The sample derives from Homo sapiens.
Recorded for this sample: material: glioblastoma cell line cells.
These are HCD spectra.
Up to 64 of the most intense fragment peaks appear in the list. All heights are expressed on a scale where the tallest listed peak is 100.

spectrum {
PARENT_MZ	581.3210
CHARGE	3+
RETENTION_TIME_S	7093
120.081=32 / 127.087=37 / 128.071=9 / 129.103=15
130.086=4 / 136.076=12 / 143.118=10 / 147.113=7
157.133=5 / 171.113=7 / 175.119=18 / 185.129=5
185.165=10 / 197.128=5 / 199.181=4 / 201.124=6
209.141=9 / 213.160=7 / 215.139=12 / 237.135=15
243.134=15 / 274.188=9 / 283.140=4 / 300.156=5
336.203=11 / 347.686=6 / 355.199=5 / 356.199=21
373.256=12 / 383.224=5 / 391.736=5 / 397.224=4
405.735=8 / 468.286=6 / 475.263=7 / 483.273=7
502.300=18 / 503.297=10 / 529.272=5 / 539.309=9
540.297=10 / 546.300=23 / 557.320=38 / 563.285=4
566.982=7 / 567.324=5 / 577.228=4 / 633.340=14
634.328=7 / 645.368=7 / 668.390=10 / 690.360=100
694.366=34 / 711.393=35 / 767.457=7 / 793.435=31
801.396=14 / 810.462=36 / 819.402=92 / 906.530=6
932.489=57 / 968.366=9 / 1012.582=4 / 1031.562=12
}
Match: HVVFGK[Carbamyl]VLEGMEVVR 99%
Theoretical neutral mass: 1740.9345 Da; Mass error: +3.8 ppm; Matched intensity: 71%; Source protein: Peptidyl-prolyl cis-trans isomerase B (PPIB, P23284); Location: 166-180; Protein's organism: Homo sapiens; Measured neutral mass: 1740.941 Da; Order not shown by the fragments: H1-V2
Peaks accounted for: {"y_6": 690.36, "y_7": 819.40, "y_8": 932.49, "b_7": 810.46, "b_6": 711.39, "b_6-NH3": 694.37, "imm(F)": 120.08, "b_7-NH3": 793.44, "b_10-H2O 2+": 546.30, "b_6 2+": 356.20, "y_4": 502.30, "y_1": 175.12, "internal LE": 243.13, "b_2": 237.14, "y_7-H2O": 801.40, "y_5": 633.34, "internal LE-CO": 215.14, "y_9": 1031.56, "y_3": 373.26, "b_3": 336.20, "internal VL-CO": 185.17, "b_5": 540.30, "y_2": 274.19, "a_2": 209.14, "b_7 2+": 405.74, "internal VL": 213.16, "b_4": 483.27, "internal VFGK[Carbamyl]": 475.26, "b_6-NH3 2+": 347.69, "internal LEG": 300.16, "b_7-NH3 2+": 397.22}